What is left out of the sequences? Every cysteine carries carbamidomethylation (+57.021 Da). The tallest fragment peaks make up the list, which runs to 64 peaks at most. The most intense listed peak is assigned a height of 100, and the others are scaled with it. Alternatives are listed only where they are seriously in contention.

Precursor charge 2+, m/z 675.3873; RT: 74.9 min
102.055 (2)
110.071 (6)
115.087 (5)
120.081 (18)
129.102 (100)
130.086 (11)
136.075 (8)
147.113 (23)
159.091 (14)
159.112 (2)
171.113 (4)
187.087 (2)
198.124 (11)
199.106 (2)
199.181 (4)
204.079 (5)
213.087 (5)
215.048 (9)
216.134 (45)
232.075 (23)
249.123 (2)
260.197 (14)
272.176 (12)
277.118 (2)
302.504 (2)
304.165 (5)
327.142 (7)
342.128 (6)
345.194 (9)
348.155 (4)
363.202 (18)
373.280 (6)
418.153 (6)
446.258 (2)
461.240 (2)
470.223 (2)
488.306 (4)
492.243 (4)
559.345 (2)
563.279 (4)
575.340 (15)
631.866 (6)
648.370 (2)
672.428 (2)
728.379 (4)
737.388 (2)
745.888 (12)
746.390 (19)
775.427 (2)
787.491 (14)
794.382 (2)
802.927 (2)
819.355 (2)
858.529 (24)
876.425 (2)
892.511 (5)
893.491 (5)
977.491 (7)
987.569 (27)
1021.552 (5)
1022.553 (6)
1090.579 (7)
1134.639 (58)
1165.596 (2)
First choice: SKFEALVSDLIK (secure, 99%)
Chemical formula: C62H104N14O19
Calculated mass: 1348.7602 Da
Precursor mass error: -0.1 ppm
Share of listed intensity explained: 68%
Backbone bonds with an ion: 10 of 11
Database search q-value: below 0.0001
Explained peaks:
147.113  y1 +K
260.197  y2 +I
373.280  y3 +L
488.306  y4 +D
575.340  y5 +S
787.491  y7 +LV
858.529  y8 +A
987.569  y9 +E
1134.639  y10 +F
631.866  y11++ +K
216.134  b2 +SK
363.202  b3 +F
492.243  b4 +E
563.279  b5 +A
775.427  b7 +LV
977.491  b9 +SD
1090.579  b10 +L
129.102  y1-H2O
130.086  y1-NH3
198.124  b2-H2O
199.106  b2-NH3
345.194  b3-H2O
249.123  FE-CO internal
277.118  FE internal
348.155  FEA internal
461.240  FEAL internal
102.055  Imm-E
120.081  Imm-F
Probably co-isolated: ACWIPDEKEGYLLGEIK, charge 3, m/z 674.34; its peaks: b2 232.075, b3 418.153, y4 446.258, y5 559.345, y6 672.428, y8 892.511, y9 1021.552

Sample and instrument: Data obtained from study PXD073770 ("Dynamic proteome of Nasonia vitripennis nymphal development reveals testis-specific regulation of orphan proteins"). In terms of species, the sample is from Nasonia vitripennis. Proteins were cut into peptides with trypsin. Mass spectrometer: Q Exactive HF.